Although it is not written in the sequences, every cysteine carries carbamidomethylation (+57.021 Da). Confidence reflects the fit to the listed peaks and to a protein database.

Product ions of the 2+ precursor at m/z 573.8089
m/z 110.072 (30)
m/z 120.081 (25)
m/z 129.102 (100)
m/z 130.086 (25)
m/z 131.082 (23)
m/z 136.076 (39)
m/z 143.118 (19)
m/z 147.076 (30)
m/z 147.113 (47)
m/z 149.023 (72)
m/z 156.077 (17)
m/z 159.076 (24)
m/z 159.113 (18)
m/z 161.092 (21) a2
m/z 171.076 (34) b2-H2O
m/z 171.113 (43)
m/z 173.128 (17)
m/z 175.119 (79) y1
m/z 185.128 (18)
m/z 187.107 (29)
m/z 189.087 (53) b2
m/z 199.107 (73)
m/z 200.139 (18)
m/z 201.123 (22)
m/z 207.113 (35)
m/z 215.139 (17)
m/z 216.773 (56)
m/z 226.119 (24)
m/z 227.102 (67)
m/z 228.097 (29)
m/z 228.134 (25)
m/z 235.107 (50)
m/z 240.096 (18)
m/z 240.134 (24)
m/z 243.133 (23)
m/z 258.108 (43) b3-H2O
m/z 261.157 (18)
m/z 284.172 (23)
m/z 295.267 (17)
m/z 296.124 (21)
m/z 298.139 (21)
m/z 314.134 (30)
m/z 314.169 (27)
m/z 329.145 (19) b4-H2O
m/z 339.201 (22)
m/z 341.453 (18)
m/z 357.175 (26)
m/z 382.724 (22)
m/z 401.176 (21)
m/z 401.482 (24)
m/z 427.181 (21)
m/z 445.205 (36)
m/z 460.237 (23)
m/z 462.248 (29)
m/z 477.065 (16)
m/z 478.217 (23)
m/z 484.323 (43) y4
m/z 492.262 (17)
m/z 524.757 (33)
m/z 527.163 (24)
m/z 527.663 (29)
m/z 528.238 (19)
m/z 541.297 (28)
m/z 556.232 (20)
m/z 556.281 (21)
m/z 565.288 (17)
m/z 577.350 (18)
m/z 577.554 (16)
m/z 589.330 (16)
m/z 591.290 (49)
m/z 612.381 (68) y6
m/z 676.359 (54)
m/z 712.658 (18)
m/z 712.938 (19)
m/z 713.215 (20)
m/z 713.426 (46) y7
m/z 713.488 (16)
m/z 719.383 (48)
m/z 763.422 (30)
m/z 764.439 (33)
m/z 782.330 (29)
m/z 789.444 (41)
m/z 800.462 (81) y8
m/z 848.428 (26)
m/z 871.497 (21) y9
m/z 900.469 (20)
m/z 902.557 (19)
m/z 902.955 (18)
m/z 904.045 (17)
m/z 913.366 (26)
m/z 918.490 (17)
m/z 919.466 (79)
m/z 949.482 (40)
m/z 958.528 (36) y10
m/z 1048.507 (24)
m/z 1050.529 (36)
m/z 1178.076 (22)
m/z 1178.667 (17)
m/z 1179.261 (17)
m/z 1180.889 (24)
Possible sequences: {"TSSASTGAPLVR": "confident, 99%"}
Mods: none
Cleavages seen: 7 of 11
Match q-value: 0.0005
Protein: Wings apart-like protein (A0A0F7SJ60)
Residues: 17-28
Precursor neutral mass: 1145.603 Da

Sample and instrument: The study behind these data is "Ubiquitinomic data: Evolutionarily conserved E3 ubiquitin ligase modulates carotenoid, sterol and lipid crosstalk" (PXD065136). Biological source: Phaffia rhodozyma. Recorded for this sample: strain: CBS 6938; material: cells; time: 12 h culture; extract: K-ε-GG ubiquitin remnant peptide enrichment. The digest was prepared with trypsin. Acquisition: HCD on Q Exactive HF-X.